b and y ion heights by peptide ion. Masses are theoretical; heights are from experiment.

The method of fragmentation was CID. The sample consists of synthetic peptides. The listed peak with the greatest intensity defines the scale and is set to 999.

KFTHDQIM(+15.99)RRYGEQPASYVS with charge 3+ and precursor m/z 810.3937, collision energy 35
[775.388, 999] b12^2 / [1113.031, 409] b18^2 / [1151.039, 110] y19^2 / [900.939, 74] y15^2 / [1031.500, 73] b17^2 / [903.939, 70] b14^2 / [987.984, 65] b16^2 / [1077.505, 63] y18^2 /
[1162.566, 49] b19^2 / [1026.981, 34] y17^2 / [629.304, 30] b5 / [958.452, 21] y16^2 / [623.304, 19] y6 / [839.910, 18] b13^2 / [1100.490, 17] y10 / [780.367, 16] y13^2 /
[665.346, 15] b10^2 / [757.363, 15] b6 / [751.362, 10] y7 / [526.251, 8] y5 / [1017.482, 7] b8 / [455.214, 7] y4 / [514.277, 6] b4 / [952.465, 5] b15^2 /
[368.182, 4] y3 / [276.171, 4] b2 / [315.156, 4] b5^2 / [377.218, 4] b3 / [1492.748, 2] b11 / [1256.591, 1] y11 / [1173.583, 1] b9 / [937.426, 1] y9 /
[587.295, 1] b9^2 / [1329.684, 1] b10 / [870.447, 1] b7 / [509.245, 1] b8^2 / [379.185, 1] b6^2

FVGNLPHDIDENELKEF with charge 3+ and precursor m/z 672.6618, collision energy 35
[885.421, 999] y15^2 / [925.950, 89] b16^2 / [743.346, 86] y12^2 / [934.955, 51] y16^2 / [247.144, 41] b2 / [799.888, 32] y13^2 / [740.839, 29] b13^2 / [861.428, 28] b15^2 /
[536.308, 23] y4 / [856.910, 22] y14^2 / [797.381, 18] b14^2 / [908.436, 15] y7 / [779.393, 14] y6 / [423.224, 13] y3 / [1023.463, 12] y8 / [554.775, 11] b10^2 /
[531.293, 10] b5 / [619.296, 9] b11^2 / [497.261, 7] b9^2 / [694.820, 7] y11^2 / [418.208, 5] b4 / [295.129, 4] y2 / [665.350, 4] y5 / [993.515, 4] b9 /
[765.404, 3] b7 / [1108.542, 3] b10 / [440.719, 3] b8^2 / [880.431, 3] b8 / [1237.585, 3] b11 / [1251.574, 3] y10 / [1136.547, 2] y9 / [304.166, 2] b3 /
[383.206, 2] b7^2 / [1593.754, 2] b14 / [512.235, 2] y8^2 / [626.291, 2] y10^2 / [390.200, 2] y6^2 / [1485.686, 1] y12 / [454.722, 1] y7^2 / [1480.670, 1] b13 /
[1388.633, 1] y11 / [212.116, 1] y3^2 / [1351.628, 1] b12

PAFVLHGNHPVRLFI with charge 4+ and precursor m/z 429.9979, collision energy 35
[372.742, 999] y6^2 / [540.644, 391] y14^3 / [487.254, 232] b9^2 / [316.166, 185] b3 / [526.804, 160] y9^2 / [595.333, 118] y10^2 / [744.477, 97] y6 / [651.875, 96] y11^2 /
[415.234, 62] b4 / [548.355, 61] y4 / [701.409, 60] y12^2 / [325.172, 50] b9^3 / [528.318, 48] b5 / [169.097, 48] b2 / [467.942, 43] y12^3 / [647.424, 41] y5 /
[836.441, 29] b8 / [418.724, 28] b8^2 / [390.545, 22] b11^3 / [480.274, 19] b13^3 / [665.377, 13] b6 / [132.102, 12] y1 / [279.170, 12] y2 / [357.523, 9] b10^3 /
[441.271, 9] y7^2 / [498.293, 8] y8^2 / [392.254, 7] y3 / [585.314, 5] b11^2 / [361.703, 5] b7^2 / [722.398, 4] b7 / [881.536, 3] y7 / [774.944, 2] y13^2 /
[663.365, 2] b12^2 / [1052.600, 2] y9 / [719.907, 2] b13^2 / [332.531, 1] y8^3 / [995.578, 1] y8 / [324.216, 1] y5^2 / [973.500, 1] b9 / [810.462, 1] y14^2 /
[1189.659, 1] y10 / [1169.621, 1] b11 / [793.441, 1] b14^2

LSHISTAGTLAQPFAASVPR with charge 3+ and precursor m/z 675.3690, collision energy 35
[844.468, 999] y8 / [422.737, 466] y8^2 / [590.820, 291] b12^2 / [868.452, 214] b9 / [526.790, 182] b11^2 / [1180.632, 162] b12 / [600.346, 157] y6 / [972.526, 142] y9 /
[458.272, 129] y4 / [529.309, 122] y5 / [491.272, 109] b10^2 / [272.172, 101] y2 / [748.399, 95] b15^2 / [1052.573, 86] b11 / [876.968, 85] b18^2 / [486.767, 78] y9^2 /
[783.917, 74] b16^2 / [747.415, 68] y7 / [981.536, 63] b10 / [639.346, 63] b6 / [371.240, 61] y3 / [1043.563, 48] y10 / [827.433, 44] b17^2 / [538.298, 34] b5 /
[712.880, 30] b14^2 / [522.285, 29] y10^2 / [710.383, 28] b7 / [767.405, 22] b8 / [434.730, 21] b9^2 / [693.380, 21] y14^2 / [629.351, 19] y12^2 / [787.420, 17] y16^2 /
[451.266, 16] b4 / [912.492, 15] y18^2 / [374.211, 14] y7^2 / [925.494, 12] b19^2 / [338.182, 11] b3 / [384.206, 7] b8^2 / [226.137, 7] b4^2 / [320.177, 5] b6^2 /
[201.123, 4] b2 / [1156.647, 2] y11 / [265.158, 1] y5^2 / [1314.716, 1] y13

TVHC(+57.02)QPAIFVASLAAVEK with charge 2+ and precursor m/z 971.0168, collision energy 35
[1315.762, 999] y13 / [626.271, 281] b5 / [1034.588, 271] y10 / [1443.821, 211] y14 / [1603.851, 198] y15 / [907.445, 170] b8 / [788.451, 99] y8 / [887.520, 92] y9 /
[338.182, 83] b3 / [498.213, 79] b4 / [1153.582, 77] b10 / [717.414, 69] y7 / [1224.619, 65] b11 / [1054.514, 64] b9 / [1495.773, 55] b14 / [1147.672, 54] y11 /
[446.261, 51] y4 / [794.361, 47] b7 / [1665.878, 45] b16 / [1218.709, 42] y12 / [1566.810, 40] b15 / [748.390, 39] b14^2 / [517.298, 39] y5 / [802.429, 34] y15^2 /
[783.909, 29] b15^2 / [630.382, 28] y6 / [1424.735, 28] b13 / [375.224, 24] y3 / [920.493, 18] y17^2 / [1311.651, 17] b12 / [276.155, 16] y2 / [656.329, 16] b12^2 /
[1794.921, 15] b17 / [723.324, 11] b6 / [1740.910, 9] y16 / [897.964, 8] b17^2 / [612.813, 7] b11^2 / [658.385, 7] y13^2 / [609.858, 7] y12^2 / [577.295, 6] b10^2 /
[527.761, 6] b9^2 / [722.414, 5] y14^2 / [444.263, 2] y9^2 / [574.340, 1] y11^2

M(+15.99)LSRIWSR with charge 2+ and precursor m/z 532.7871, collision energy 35
[504.260, 999] b4 / [803.423, 296] b6 / [262.151, 190] y2 / [917.532, 162] y7 / [459.269, 147] y7^2 / [804.448, 125] y6 / [890.455, 117] b7 / [175.119, 113] y1 /
[445.731, 95] b7^2 / [448.230, 90] y3 / [561.314, 67] y4 / [617.344, 60] b5 / [261.127, 47] b2 / [717.415, 45] y5 / [359.211, 37] y5^2 / [402.215, 24] b6^2 /
[281.161, 18] y4^2 / [348.159, 14] b3 / [309.176, 9] b5^2

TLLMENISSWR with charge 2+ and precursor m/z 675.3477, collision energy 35
[535.262, 999] y4 / [568.282, 967] y9^2 / [1022.472, 879] y8 / [891.432, 793] y7 / [448.230, 665] y3 / [1135.556, 636] y9 / [762.389, 391] y6 / [815.433, 385] b7 /
[328.223, 363] b3 / [902.465, 279] b8 / [648.346, 234] y5 / [215.139, 224] b2 / [361.198, 212] y2 / [588.306, 132] b5 / [459.264, 103] b4 / [989.497, 86] b9 /
[1175.577, 71] b10 / [702.349, 66] b6 / [511.740, 51] y8^2 / [624.824, 33] y10^2 / [446.220, 15] y7^2

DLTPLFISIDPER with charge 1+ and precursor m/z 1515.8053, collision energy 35
[1400.778, 999] y12 / [1186.647, 81] y10 / [1287.694, 40] y11 / [976.510, 17] y8 / [887.487, 16] b8 / [687.371, 16] b6 / [716.357, 16] y6 / [540.303, 15] b5 /
[800.455, 14] b7 / [829.441, 13] y7 / [1341.694, 11] b12 / [516.241, 10] y4 / [1000.571, 10] b9 / [1115.598, 8] b10 / [1089.594, 6] y9 / [629.325, 2] y5 /
[427.219, 2] b4 / [1212.651, 2] b11

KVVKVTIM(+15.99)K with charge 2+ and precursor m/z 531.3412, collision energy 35
[834.512, 999] y7 / [467.294, 979] y8^2 / [933.580, 567] y8 / [508.280, 474] y4 / [607.348, 456] y5 / [735.443, 438] y6 / [417.760, 292] y7^2 / [915.570, 274] b8 /
[768.534, 238] b7 / [228.171, 206] b2 / [327.239, 197] b3 / [554.402, 185] b5 / [294.148, 178] y2 / [458.288, 168] b8^2 / [455.334, 163] b4 / [407.232, 94] y3 /
[368.225, 89] y6^2 / [655.450, 58] b6 / [328.229, 38] b6^2 / [384.771, 7] b7^2 / [304.178, 7] y5^2

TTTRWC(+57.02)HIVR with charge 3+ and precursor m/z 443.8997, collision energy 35
[564.298, 999] y8^2 / [614.822, 292] y9^2 / [387.271, 204] y3 / [524.330, 127] y4 / [472.214, 125] b7^2 / [274.187, 107] y2 / [175.119, 88] y1 / [528.756, 79] b8^2 /
[262.669, 68] y4^2 / [435.724, 65] y6^2 / [203.103, 52] b2 / [513.774, 40] y7^2 / [806.361, 39] b6 / [403.684, 24] b6^2 / [578.290, 22] b9^2 / [460.251, 20] b4 /
[684.361, 19] y5 / [646.331, 19] b5 / [230.629, 9] b4^2 / [870.440, 9] y6 / [943.420, 8] b7 / [323.669, 7] b5^2 / [304.150, 3] b3 / [194.139, 1] y3^2 /
[1056.504, 1] b8

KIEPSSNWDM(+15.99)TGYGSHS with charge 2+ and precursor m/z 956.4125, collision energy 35
[1541.596, 999] y14 / [1057.495, 876] b9 / [903.891, 808] b16^2 / [855.330, 752] y8 / [771.302, 435] y14^2 / [371.229, 296] b3 / [708.295, 276] y7 / [1156.436, 256] y10 /
[1525.663, 248] b13 / [1669.716, 234] b15 / [607.247, 227] y6 / [970.357, 218] y9 / [387.162, 198] y4 / [1670.639, 172] y15 / [1270.479, 147] y11 / [942.468, 147] b8 /
[1305.578, 145] b11 / [1357.511, 123] y12 / [892.365, 120] y16^2 / [1204.530, 115] b10 / [835.823, 114] y15^2 / [1362.599, 114] b12 / [756.389, 113] b7 / [550.226, 104] y5 /
[1582.684, 99] b14 / [555.314, 73] b5 / [642.346, 68] b6 / [1444.543, 46] y13 / [763.335, 37] b13^2 / [679.259, 35] y12^2 / [722.775, 29] y13^2 / [330.141, 24] y3 /
[1783.723, 23] y16 / [635.743, 13] y11^2 / [468.282, 13] b4 / [578.722, 11] y10^2 / [428.169, 9] y8^2 / [653.293, 7] b11^2 / [529.251, 4] b9^2 / [602.769, 3] b10^2

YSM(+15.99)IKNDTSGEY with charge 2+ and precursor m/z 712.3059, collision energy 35
[621.769, 999] b11^2 / [913.390, 328] y8 / [511.222, 217] b4 / [398.138, 203] b3 / [969.435, 185] b8 / [1056.467, 183] b9 / [1026.474, 165] y9 / [868.387, 113] b7 /
[1113.488, 110] b10 / [556.225, 98] y5 / [1242.531, 98] b11 / [785.295, 84] y7 / [587.258, 83] y10^2 / [630.774, 82] y11^2 / [671.252, 77] y6 / [455.177, 66] y4 /
[639.317, 61] b5 / [557.248, 59] b10^2 / [1173.509, 55] y10 / [753.360, 47] b6 / [368.145, 44] y3 / [251.103, 27] b2 / [528.737, 23] b9^2 / [311.124, 21] y2 /
[1260.541, 17] y11 / [485.221, 7] b8^2 / [457.199, 4] y8^2 / [434.697, 3] b7^2 / [377.184, 2] b6^2

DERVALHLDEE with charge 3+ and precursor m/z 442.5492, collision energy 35
[589.794, 999] b10^2 / [525.272, 157] b9^2 / [148.060, 99] y1 / [286.145, 44] b5^2 / [411.217, 41] b7^2 / [467.759, 32] b8^2 / [571.283, 19] b5 / [277.103, 16] y2 /
[541.285, 15] y9^2 / [500.246, 13] b4 / [245.077, 12] b2 / [378.182, 12] y6^2 / [392.130, 11] y3 / [413.701, 10] y7^2 / [201.093, 9] b3^2 / [401.178, 8] b3 /
[755.357, 8] y6 / [642.273, 8] y5 / [250.627, 7] b4^2 / [505.214, 4] y4 / [684.367, 3] b6 / [826.394, 2] y7 / [463.235, 1] y8^2 / [821.426, 1] b7 /
[1049.537, 1] b9

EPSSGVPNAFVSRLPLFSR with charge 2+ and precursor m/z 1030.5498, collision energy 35
[966.029, 999] y18^2 / [917.502, 53] y17^2 / [619.356, 36] y5 / [752.425, 33] y13^2 / [830.470, 30] y15^2 / [899.978, 24] b17^2 / [732.440, 21] y6 / [873.986, 16] y16^2 /
[646.877, 14] y11^2 / [1441.743, 13] b14 / [1503.843, 11] y13 / [826.444, 10] b16^2 / [1328.659, 10] b13 / [986.458, 9] b10 / [1885.981, 8] b18 / [975.573, 8] y8 /
[888.541, 7] y7 / [1651.880, 7] b16 / [557.257, 6] b6 / [1798.949, 6] b17 / [721.375, 5] b14^2 / [1074.642, 5] y9 / [769.902, 5] b15^2 / [409.219, 5] y3 /
[522.303, 4] y4 / [1292.747, 4] y11 / [768.352, 4] b8 / [943.494, 4] b18^2 / [1085.526, 3] b11 / [401.167, 3] b4 / [1172.558, 3] b12 / [839.389, 3] b9 /
[1406.790, 2] y12 / [458.188, 2] b5 / [1221.710, 2] y10 / [1659.933, 2] y15 / [654.309, 2] b7 / [611.359, 2] y10^2 / [1538.796, 1] b15 / [1602.911, 1] y14 /
[1931.050, 1] y18 / [314.135, 1] b3